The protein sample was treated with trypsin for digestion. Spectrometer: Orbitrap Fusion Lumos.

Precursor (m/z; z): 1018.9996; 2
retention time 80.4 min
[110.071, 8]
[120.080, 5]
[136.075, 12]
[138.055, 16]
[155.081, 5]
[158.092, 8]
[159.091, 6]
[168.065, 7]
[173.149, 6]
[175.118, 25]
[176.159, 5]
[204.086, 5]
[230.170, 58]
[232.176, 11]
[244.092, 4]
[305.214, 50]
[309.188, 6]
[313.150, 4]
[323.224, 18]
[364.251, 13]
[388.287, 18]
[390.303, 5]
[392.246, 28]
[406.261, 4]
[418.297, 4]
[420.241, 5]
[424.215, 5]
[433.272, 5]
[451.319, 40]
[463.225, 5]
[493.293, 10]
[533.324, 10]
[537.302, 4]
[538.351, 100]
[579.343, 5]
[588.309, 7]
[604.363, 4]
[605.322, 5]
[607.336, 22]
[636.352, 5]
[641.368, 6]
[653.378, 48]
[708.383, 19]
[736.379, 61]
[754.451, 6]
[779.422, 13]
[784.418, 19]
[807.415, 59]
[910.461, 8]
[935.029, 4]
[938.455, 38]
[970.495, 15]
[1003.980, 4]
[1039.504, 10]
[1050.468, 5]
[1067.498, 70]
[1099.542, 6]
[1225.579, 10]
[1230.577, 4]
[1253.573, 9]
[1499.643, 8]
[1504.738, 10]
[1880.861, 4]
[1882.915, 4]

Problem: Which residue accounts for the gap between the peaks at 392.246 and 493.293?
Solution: The gap amounts to 101.047; the matching residue is threonine (T) at residue mass 101.048.

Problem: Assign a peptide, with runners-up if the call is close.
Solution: (+304.21)-STNEAMEWMN(+0.98)SK(+304.21)
Confidence: 99%
Alternatives: none in contention

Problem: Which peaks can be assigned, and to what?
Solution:
  451.319 y1
  538.351 y2
  653.378 y3
  784.418 y4
  970.495 y5
  1099.542 y6
  1230.577 y7
  392.246 b1
  493.293 b2
  607.336 b3
  736.379 b4
  807.415 b5
  938.455 b6
  1067.498 b7
  1253.573 b8
  1499.643 b10
  636.352 y3-NH3
  1050.468 b7-NH3
  364.251 a1
  579.343 a3
  708.383 a4
  779.422 a5
  910.461 a6
  1039.504 a7
  1225.579 a8
  244.092 int NE
  159.091 immonium W
  305.214 cleaved tag

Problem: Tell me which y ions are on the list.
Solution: y1, y2, y3, y4, y5, y6 and y7.